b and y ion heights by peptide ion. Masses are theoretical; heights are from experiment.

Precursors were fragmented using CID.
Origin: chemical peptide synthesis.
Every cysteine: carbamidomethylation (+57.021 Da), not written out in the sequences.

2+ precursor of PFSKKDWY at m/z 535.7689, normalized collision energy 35
182.08 13 y(1)
245.13 24 b(2)
294.68 1 b(5)^2+
306.14 1 y(4)^2+
332.16 7 b(3)
352.19 5 b(6)^2+
368.16 15 y(2)
370.19 1 y(5)^2+
413.71 5 y(6)^2+
445.23 85 b(7)^2+
460.26 11 b(4)
483.19 4 y(3)
487.24 36 y(7)^2+
588.35 8 b(5)
611.28 13 y(4)
703.38 24 b(6)
739.38 10 y(5)
826.41 100 y(6)
889.46 15 b(7)
973.48 19 y(7)

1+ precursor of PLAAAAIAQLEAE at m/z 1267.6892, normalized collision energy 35
353.22 1 b(4)
424.26 7 b(5)
461.22 1 y(4)
495.29 27 b(6)
589.28 1 y(5)
608.38 37 b(7)
660.32 1 y(6)
679.41 33 b(8)
773.40 3 y(7)
807.47 52 b(9)
844.44 3 y(8)
915.48 1 y(9)
920.56 77 b(10)
986.52 1 y(10)
1049.60 92 b(11)
1057.55 1 y(11)
1120.64 100 b(12)
1170.64 1 y(12)

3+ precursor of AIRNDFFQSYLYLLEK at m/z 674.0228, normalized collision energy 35
195.12 1 y(3)^2+
228.14 1 b(4)^2+
251.67 1 y(4)^2+
276.16 19 y(2)
333.20 1 y(5)^2+
341.23 3 b(3)
359.19 3 b(6)^2+
389.24 22 y(3)
432.72 16 b(7)^2+
455.27 1 b(4)
471.27 12 y(7)^2+
496.75 51 b(8)^2+
502.32 28 y(4)
514.79 8 y(8)^2+
540.27 40 b(9)^2+
570.30 30 b(5)
578.82 28 y(9)^2+
621.80 64 b(10)^2+
652.35 20 y(10)^2+
665.39 91 y(5)
717.37 35 b(6)
759.87 36 b(12)^2+
778.47 100 y(6)
816.41 44 b(13)^2+
840.42 1 y(13)^2+
864.44 44 b(7)
872.96 42 b(14)^2+
918.47 5 y(14)^2+
937.48 29 b(15)^2+
941.53 51 y(7)
992.49 12 b(8)
1028.57 67 y(8)
1079.53 7 b(9)
1156.62 14 y(9)
1242.59 5 b(10)
1303.69 1 y(10)
1355.67 1 b(11)
1450.76 1 y(11)
1518.74 1 b(12)

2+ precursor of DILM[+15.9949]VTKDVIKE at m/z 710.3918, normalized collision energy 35
229.12 6 b(2)
276.16 27 y(2)
342.20 9 b(3)
366.22 1 y(6)^2+
389.24 8 y(3)
409.23 5 b(7)^2+
466.28 8 y(8)^2+
466.74 2 b(8)^2+
488.31 10 y(4)
489.24 13 b(4)
516.28 4 b(9)^2+
539.79 17 y(9)^2+
572.82 5 b(10)^2+
588.31 15 b(5)
596.34 44 y(10)^2+
603.33 15 y(5)
652.88 16 y(11)^2+
689.35 27 b(6)
731.43 8 y(6)
817.45 5 b(7)
832.48 24 y(7)
931.55 25 y(8)
932.48 35 b(8)
1031.54 41 b(9)
1078.58 16 y(9)
1144.63 100 b(10)
1191.67 8 y(10)
1272.72 4 b(11)
1304.75 1 y(11)

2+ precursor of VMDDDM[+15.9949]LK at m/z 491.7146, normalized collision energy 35
147.11 1 y(1)
231.12 18 b(2)
260.20 1 y(2)
319.15 1 y(5)^2+
346.14 3 b(3)
376.66 1 y(6)^2+
407.23 1 y(3)
442.18 5 y(7)^2+
461.17 2 b(4)
522.26 3 y(4)
576.20 1 b(5)
637.29 6 y(5)
723.23 1 b(6)
752.31 100 y(6)
836.32 1 b(7)
883.35 10 y(7)

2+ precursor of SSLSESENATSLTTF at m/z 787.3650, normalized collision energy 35
267.13 3 y(2)
288.16 14 b(3)
368.18 1 y(3)
375.19 15 b(4)
481.27 5 y(4)
504.23 52 b(5)
568.30 24 y(5)
591.26 17 b(6)
669.35 34 y(6)
720.30 100 b(7)
740.38 23 y(7)
834.35 20 b(8)
854.43 31 y(8)
905.38 56 b(9)
983.47 13 y(9)
1006.43 72 b(10)
1070.50 26 y(10)
1093.46 6 b(11)
1199.54 10 y(11)
1206.55 4 b(12)
1286.57 34 y(12)
1307.60 2 b(13)
1399.66 1 y(13)
1486.69 1 y(14)

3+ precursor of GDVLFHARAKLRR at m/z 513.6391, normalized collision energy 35
166.11 1 y(2)^2+
173.06 1 b(2)
175.12 13 y(1)
222.66 1 y(3)^2+
272.12 17 b(3)
322.22 2 y(5)^2+
331.22 1 y(2)
335.17 1 b(6)^2+
400.27 6 y(6)^2+
435.79 18 y(7)^2+
444.30 5 y(3)
448.74 6 b(8)^2+
484.26 3 b(9)^2+
504.32 43 y(8)^2+
532.28 3 b(5)
548.31 13 b(10)^2+
572.40 2 y(4)
577.85 100 y(9)^2+
604.85 9 b(11)^2+
634.40 64 y(10)^2+
643.44 3 y(5)
669.34 5 b(6)
682.90 50 b(12)^2+
683.93 12 y(11)^2+
740.37 4 b(7)
741.44 1 y(12)^2+
799.54 1 y(6)
870.57 1 y(7)
896.47 1 b(8)
967.51 1 b(9)
1095.61 1 b(10)
1208.69 1 b(11)

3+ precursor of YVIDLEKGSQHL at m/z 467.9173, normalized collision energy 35
132.10 1 y(1)
135.08 1 y(2)^2+
199.11 1 y(3)^2+
263.14 16 b(2)
269.16 1 y(2)
271.14 1 y(5)^2+
335.19 1 y(6)^2+
376.22 1 b(3)
397.22 1 y(3)
399.71 1 y(7)^2+
456.25 8 y(8)^2+
459.75 2 b(8)^2+
484.25 1 y(4)
491.25 1 b(4)
513.76 9 y(9)^2+
541.27 2 y(5)
567.30 1 b(10)^2+
570.31 100 y(10)^2+
604.33 1 b(5)
619.84 8 y(11)^2+
669.37 1 y(6)
733.38 1 b(6)
798.41 1 y(7)
861.47 1 b(7)
911.49 1 y(8)
1005.53 1 b(9)
1133.58 1 b(10)

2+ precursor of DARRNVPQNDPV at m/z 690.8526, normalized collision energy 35
215.14 1 y(2)
330.17 1 y(3)
343.17 1 b(3)
356.70 1 b(6)^2+
405.22 1 b(7)^2+
444.21 1 y(4)
469.25 1 b(8)^2+
499.27 1 b(4)
526.27 15 b(9)^2+
572.27 1 y(5)
583.79 100 b(10)^2+
597.82 1 y(10)^2+
613.32 1 b(5)
632.31 1 b(11)^2+
633.34 8 y(11)^2+
669.32 2 y(6)
712.38 1 b(6)
768.39 1 y(7)
809.44 1 b(7)
882.43 1 y(8)
937.50 1 b(8)
1038.53 1 y(9)
1051.54 1 b(9)
1166.57 1 b(10)
1263.62 1 b(11)

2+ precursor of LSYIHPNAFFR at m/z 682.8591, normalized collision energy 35
201.12 1 b(2)
322.19 1 y(2)
356.19 1 b(6)^2+
364.19 6 b(3)
376.20 2 y(6)^2+
413.22 1 b(7)^2+
444.73 13 y(7)^2+
469.26 3 y(3)
477.27 3 b(4)
501.27 12 y(8)^2+
522.27 1 b(9)^2+
540.29 2 y(4)
582.80 14 y(9)^2+
614.33 46 b(5)
626.32 12 y(10)^2+
654.34 91 y(5)
711.38 1 b(6)
751.39 100 y(6)
825.43 1 b(7)
888.45 53 y(7)
896.46 2 b(8)
1001.53 8 y(8)
1043.53 2 b(9)
1164.59 2 y(9)
1190.60 3 b(10)
1251.63 1 y(10)

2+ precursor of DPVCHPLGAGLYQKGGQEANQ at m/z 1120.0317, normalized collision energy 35
312.16 1 b(3)
332.16 1 y(3)
461.20 2 y(4)
472.19 5 b(4)
559.28 1 b(11)^2+
589.26 3 y(5)
609.24 36 b(5)
618.30 1 y(11)^2+
640.81 1 b(12)^2+
646.28 4 y(6)
682.33 2 y(13)^2+
703.30 13 y(7)
706.30 5 b(6)
767.39 2 y(15)^2+
768.89 4 b(14)^2+
797.40 5 b(15)^2+
815.91 8 y(16)^2+
819.38 23 b(7)
825.91 3 b(16)^2+
831.40 30 y(8)
876.40 14 b(8)
884.44 17 y(17)^2+
889.94 10 b(17)^2+
947.44 43 b(9)
954.46 35 b(18)^2+
959.45 13 y(9)
989.98 68 b(19)^2+
1004.46 13 b(10)
1013.99 47 y(19)^2+
1047.00 85 b(20)^2+
1122.52 4 y(10)
1235.60 7 y(11)
1280.61 34 b(12)
1292.62 38 y(12)
1363.66 17 y(13)
1408.67 33 b(13)
1420.68 42 y(14)
1533.77 8 y(15)
1536.76 42 b(14)
1593.78 4 b(15)
1630.82 100 y(16)
1650.81 5 b(16)
1767.88 8 y(17)
1778.86 4 b(17)
1907.91 1 b(18)
1927.91 5 y(18)

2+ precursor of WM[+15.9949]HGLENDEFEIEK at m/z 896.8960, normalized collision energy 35
276.16 1 y(2)
334.12 2 b(2)
389.24 6 y(3)
455.21 1 y(7)^2+
471.18 3 b(3)
500.20 1 b(8)^2+
512.24 1 y(8)^2+
518.28 3 y(4)
528.20 1 b(4)
564.72 1 b(9)^2+
633.30 1 y(10)^2+
638.26 1 b(10)^2+
641.29 4 b(5)
661.81 1 y(11)^2+
665.35 5 y(5)
702.78 3 b(11)^2+
730.34 100 y(12)^2+
759.32 3 b(12)^2+
770.33 5 b(6)
794.39 10 y(6)
803.86 5 y(13)^2+
823.84 3 b(13)^2+
884.37 2 b(7)
909.42 3 y(7)
999.40 6 b(8)
1023.46 10 y(8)
1128.44 4 b(9)
1152.51 12 y(9)
1265.59 7 y(10)
1275.51 3 b(10)
1322.61 22 y(11)
1404.55 5 b(11)
1459.67 19 y(12)
1517.64 6 b(12)
1606.71 1 y(13)
1646.68 2 b(13)

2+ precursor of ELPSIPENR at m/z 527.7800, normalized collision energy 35
175.12 1 y(1)
243.13 5 b(2)
258.13 1 y(4)^2+
289.16 1 y(2)
314.67 1 y(5)^2+
340.19 1 b(3)
358.19 1 y(6)^2+
406.72 100 y(7)^2+
418.20 1 y(3)
427.22 1 b(4)
463.26 1 y(8)^2+
515.26 68 y(4)
540.30 5 b(5)
628.34 2 y(5)
637.36 1 b(6)
715.37 2 y(6)
766.40 1 b(7)
812.43 20 y(7)
880.44 1 b(8)